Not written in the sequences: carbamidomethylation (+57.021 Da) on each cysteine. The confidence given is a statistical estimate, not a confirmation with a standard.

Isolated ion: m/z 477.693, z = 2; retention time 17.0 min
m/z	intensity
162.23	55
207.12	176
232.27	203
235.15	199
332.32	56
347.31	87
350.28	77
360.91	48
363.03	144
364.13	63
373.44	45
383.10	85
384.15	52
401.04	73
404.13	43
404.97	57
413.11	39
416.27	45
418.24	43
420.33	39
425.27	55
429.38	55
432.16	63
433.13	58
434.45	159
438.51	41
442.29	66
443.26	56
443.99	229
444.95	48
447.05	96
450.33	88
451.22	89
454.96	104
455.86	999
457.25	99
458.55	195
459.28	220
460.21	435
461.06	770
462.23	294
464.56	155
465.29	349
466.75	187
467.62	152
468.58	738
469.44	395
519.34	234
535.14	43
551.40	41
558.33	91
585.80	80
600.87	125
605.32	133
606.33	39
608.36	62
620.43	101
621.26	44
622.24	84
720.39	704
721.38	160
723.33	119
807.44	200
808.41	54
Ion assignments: {"232.27": "y2", "347.31": "y3", "605.32": "y5", "720.39": "y6", "360.91": "y6++", "807.44": "y7", "235.15": "b2", "350.28": "b3", "608.36": "b5", "723.33": "b6", "459.28": "y4-NH3", "332.32": "b3-H2O", "207.12": "a2", "451.22": "a4", "468.58": "precursor-H2O++", "606.33": "y5 M+1", "721.38": "y6 M+1", "808.41": "y7 M+1"}
Candidate peptides:
- FSDEEDGR - strong
Calculated monoisotopic mass: 953.3727 Da
Matched intensity: 33%
Cleavages seen: 5 of 7
Residues the ladder does not order: G7-R8

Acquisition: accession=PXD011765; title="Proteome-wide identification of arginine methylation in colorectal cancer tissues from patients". Material from Homo sapiens was analysed. Recorded for this sample: material: colon tumour tissue, pooled from 10 patients; clinical group: colorectal cancer stage II and III. The peptides come from proteins digested with trypsin. The spectra come from LTQ Orbitrap Velos, and fragmentation was by CID. Low-resolution MS/MS; allow 0.5 m/z on fragment masses.